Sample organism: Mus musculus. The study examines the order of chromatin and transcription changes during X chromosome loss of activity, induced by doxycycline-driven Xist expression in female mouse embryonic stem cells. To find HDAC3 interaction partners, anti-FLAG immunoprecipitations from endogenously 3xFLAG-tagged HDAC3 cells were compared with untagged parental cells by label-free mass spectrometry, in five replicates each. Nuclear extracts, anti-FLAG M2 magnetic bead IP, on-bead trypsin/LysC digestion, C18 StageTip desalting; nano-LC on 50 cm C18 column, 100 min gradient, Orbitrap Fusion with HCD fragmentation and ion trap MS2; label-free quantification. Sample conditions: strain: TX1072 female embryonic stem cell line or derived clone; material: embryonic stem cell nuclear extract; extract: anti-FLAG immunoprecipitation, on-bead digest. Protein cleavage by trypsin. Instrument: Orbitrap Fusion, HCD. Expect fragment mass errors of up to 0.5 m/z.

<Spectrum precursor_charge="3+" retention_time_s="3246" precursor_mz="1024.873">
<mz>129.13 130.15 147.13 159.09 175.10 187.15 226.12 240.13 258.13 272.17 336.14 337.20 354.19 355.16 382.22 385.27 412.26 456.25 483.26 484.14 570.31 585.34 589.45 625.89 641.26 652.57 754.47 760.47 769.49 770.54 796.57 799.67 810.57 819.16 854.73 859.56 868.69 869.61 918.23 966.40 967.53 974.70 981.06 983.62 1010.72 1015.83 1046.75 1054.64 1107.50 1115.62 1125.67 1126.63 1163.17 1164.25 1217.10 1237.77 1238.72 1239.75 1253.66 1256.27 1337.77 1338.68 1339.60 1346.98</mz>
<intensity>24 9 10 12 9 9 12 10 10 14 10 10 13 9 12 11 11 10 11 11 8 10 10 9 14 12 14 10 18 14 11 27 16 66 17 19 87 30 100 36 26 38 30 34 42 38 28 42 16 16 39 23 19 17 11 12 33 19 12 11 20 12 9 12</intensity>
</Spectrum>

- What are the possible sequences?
  LQDRSHTQPITTEEVVIAATLQASAHQK, 0.99

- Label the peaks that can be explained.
  * 918.23 = b16++
* 868.69 = b15++
* 819.16 = b14++
* 1054.64 = y10
* 1125.67 = y11
* 974.70 = b17++
* 966.40 = b8
* 983.62 = y9
* 1238.72 = y12
* 967.53 = b8 13C
* 129.13 = y1-H2O
* 1126.63 = y11 13C
* 1337.77 = y13
* 859.56 = b15-H2O++
* 1239.75 = y12 13C
* 769.49 = y7
* 754.47 = b13++
* 641.26 = y6
* 1338.68 = y13 13C
* 385.27 = y7++
* 483.26 = y4
* 412.26 = y3
* 147.13 = y1
* 570.31 = y5